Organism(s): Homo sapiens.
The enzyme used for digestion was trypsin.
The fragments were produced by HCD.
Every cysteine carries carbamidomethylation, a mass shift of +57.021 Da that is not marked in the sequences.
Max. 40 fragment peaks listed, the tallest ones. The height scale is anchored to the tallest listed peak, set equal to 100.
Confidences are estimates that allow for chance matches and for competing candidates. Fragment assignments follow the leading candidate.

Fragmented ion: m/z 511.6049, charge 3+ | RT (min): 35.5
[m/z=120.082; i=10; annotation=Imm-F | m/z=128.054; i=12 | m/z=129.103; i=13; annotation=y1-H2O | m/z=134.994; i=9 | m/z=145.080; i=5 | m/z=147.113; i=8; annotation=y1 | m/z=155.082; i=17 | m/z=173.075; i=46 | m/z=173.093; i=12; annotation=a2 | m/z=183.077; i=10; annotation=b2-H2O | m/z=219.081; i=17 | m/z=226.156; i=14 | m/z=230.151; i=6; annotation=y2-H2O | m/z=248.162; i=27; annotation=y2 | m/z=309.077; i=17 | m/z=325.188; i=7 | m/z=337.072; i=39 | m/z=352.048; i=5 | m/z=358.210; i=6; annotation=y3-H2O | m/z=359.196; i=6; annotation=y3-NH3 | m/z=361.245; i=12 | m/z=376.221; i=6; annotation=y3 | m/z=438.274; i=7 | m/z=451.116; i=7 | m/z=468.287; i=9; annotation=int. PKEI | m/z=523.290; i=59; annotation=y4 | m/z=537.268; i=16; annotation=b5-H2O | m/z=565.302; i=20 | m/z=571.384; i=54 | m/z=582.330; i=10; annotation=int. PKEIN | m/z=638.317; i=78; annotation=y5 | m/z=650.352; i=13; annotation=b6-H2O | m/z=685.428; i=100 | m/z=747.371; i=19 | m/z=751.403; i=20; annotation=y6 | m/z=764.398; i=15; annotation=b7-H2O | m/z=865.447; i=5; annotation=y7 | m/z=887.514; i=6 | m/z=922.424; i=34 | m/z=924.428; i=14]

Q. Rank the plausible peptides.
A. EAPKEINIDFQTK (99%)

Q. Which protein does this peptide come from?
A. Regulator of G-protein signaling 2 (RGS2, P41220), residues 143 to 155.

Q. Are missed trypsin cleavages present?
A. Number missed: 1, directly after K4.

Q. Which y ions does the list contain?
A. y1, y2, y3, y4, y5, y6 and y7.